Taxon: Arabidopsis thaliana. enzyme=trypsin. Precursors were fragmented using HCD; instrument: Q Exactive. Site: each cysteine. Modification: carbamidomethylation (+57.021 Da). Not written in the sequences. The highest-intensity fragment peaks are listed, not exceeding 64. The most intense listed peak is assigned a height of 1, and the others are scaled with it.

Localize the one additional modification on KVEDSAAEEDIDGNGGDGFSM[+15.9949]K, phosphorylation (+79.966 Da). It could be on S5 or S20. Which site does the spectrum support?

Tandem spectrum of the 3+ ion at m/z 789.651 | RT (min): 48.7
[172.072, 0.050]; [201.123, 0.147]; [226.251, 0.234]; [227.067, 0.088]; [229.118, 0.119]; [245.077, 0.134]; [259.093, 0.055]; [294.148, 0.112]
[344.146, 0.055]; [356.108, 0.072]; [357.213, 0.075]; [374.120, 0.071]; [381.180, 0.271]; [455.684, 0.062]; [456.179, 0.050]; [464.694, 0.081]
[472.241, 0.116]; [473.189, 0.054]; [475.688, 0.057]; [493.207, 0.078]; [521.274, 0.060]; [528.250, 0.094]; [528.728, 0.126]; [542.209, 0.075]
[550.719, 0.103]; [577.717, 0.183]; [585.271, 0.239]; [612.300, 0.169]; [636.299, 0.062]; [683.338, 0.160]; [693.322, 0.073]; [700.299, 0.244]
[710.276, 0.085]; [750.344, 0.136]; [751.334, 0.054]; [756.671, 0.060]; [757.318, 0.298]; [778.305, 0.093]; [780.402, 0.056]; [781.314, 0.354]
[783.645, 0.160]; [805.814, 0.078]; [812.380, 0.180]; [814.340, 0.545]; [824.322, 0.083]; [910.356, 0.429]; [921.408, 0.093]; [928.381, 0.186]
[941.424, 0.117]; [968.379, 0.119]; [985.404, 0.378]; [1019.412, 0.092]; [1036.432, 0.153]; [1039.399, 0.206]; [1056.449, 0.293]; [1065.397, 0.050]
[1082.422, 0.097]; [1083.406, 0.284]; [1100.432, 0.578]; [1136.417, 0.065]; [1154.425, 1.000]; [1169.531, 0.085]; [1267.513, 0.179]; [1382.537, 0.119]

Ion(s) y8 at 814.340, y11 at 1100.432 and b10 at 1154.425: match for S5, no match for S20. The residue carrying it is S5: KVEDS[+79.9663]AAEEDIDGNGGDGFSM[+15.9949]K.

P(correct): 0.99
Assigned peaks: internal GN at 172.072, internal VE-CO at 201.123, internal ED-H2O at 227.067, internal VE at 229.118, internal ED at 245.077, internal EE at 259.093, y2 at 294.148, internal VED at 344.146, internal EED-H2O at 356.108, b3 at 357.213, internal EED at 374.120, y3 at 381.180, b8²⁺ at 455.684, y9-NH3²⁺ at 456.179, y9²⁺ at 464.694, b4 at 472.241, internal EDID at 473.189, y10²⁺ at 493.207, y5-CH4SO at 521.274, y4 at 528.250, b10-H3PO4²⁺ at 528.728, y11-NH3²⁺ at 542.209, y11²⁺ at 550.719, b10²⁺ at 577.717, y5 at 585.271, b6-H3PO4 at 612.300, y6-CH4SO at 636.299, b7-H3PO4 at 683.338, y7-CH4SO at 693.322, y6 at 700.299, b6 at 710.276, y8-CH4SO at 750.344, y7 at 757.318, b7 at 781.314, precursor-H2O³⁺ at 783.645, b15²⁺ at 805.814, b8-H3PO4 at 812.380, y8 at 814.340, b8 at 910.356, y10-CH4SO at 921.408, y9 at 928.381, b9-H3PO4 at 941.424, y10-NH3 at 968.379, y10 at 985.404, y11-CH4SO at 1036.432, b9 at 1039.399, b10-H3PO4 at 1056.449, y11-H2O at 1082.422, y11-NH3 at 1083.406, y11 at 1100.432, b10-H2O at 1136.417, b10 at 1154.425, b11-H3PO4 at 1169.531, b11 at 1267.513, b12 at 1382.537